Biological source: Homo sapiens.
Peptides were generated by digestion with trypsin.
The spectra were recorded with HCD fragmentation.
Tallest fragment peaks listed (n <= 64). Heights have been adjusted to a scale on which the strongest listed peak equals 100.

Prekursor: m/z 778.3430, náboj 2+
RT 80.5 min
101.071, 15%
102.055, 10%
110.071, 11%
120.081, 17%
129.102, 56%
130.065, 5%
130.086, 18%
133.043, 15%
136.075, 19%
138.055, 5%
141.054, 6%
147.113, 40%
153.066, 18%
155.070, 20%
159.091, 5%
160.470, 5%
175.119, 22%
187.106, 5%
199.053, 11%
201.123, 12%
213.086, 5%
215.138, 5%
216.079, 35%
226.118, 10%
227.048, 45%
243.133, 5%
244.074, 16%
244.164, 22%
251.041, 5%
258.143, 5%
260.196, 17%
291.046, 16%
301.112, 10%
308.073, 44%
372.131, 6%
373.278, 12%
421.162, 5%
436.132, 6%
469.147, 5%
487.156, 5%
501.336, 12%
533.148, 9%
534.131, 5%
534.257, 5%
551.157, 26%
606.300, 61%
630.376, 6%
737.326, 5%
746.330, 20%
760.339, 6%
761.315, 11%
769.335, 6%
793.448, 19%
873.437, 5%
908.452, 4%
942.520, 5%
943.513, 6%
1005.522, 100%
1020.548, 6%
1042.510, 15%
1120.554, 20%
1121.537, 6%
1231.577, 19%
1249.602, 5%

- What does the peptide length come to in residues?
  Its length is 12 residues.

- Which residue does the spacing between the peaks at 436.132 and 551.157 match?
  The spacing of 115.025 matches aspartate (D), whose residue mass is 115.027.

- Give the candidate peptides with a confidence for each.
  C(+57.02)M(+15.99)QDPDYEQLLK
Chance of being right: 99%

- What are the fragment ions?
  y1 at 147.11; y2 at 260.20; y3 at 373.28; y4 at 501.34; y5 at 630.38; y6 at 793.45; y8 at 1005.52; y9 at 1120.55; b2 at 308.07; b3 at 436.13; b4 at 551.16; y1-H2O at 129.10; y1-NH3 at 130.09; y10-NH3 at 1231.58; b2-CH4SO at 244.07; b3-CH4SO at 372.13; b4-CH4SO at 487.16; b4-H2O at 533.15; b4-NH3 at 534.13; a1 at 133.04; prec-H2O++ at 769.34; int. DP at 213.09; int. YEQL at 534.26; int. PDYEQL at 746.33; imm Q at 101.07; imm E at 102.06; imm Y at 136.08

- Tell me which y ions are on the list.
  y1, y2, y3, y4, y5, y6, y8 and y9.

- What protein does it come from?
  L-amino-acid oxidase (IL4I1, Q96RQ9), residues 36 to 47.

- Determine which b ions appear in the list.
  b2, b3 and b4.